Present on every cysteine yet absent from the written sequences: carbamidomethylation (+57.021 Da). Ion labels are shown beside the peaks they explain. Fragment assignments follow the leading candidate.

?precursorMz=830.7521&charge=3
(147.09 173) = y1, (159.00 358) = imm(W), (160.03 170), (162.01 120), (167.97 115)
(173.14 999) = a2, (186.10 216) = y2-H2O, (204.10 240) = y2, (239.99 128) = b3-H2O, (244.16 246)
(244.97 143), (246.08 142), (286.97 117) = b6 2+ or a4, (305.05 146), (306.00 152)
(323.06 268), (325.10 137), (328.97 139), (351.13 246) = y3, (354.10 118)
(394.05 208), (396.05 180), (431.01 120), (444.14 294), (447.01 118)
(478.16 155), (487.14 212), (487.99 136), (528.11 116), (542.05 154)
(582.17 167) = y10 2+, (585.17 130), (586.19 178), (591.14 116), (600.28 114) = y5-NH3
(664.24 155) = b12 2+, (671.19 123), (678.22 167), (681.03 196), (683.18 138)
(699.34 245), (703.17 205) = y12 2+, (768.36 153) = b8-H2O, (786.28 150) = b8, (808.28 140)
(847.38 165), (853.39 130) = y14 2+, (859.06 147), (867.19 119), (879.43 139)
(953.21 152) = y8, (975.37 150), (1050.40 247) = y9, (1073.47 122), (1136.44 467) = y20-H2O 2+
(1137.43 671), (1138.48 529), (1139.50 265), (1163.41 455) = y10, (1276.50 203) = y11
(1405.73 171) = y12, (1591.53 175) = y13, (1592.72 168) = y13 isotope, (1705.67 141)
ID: TVGGKEDVIWELLN(-nh3)HAQEHFGK, probability 65%
Measured neutral mass: 2489.234 Da

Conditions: Proteolytic enzyme: trypsin. The experiment used HCD for fragmentation. The fragment scans are low resolution (about ±0.5 m/z).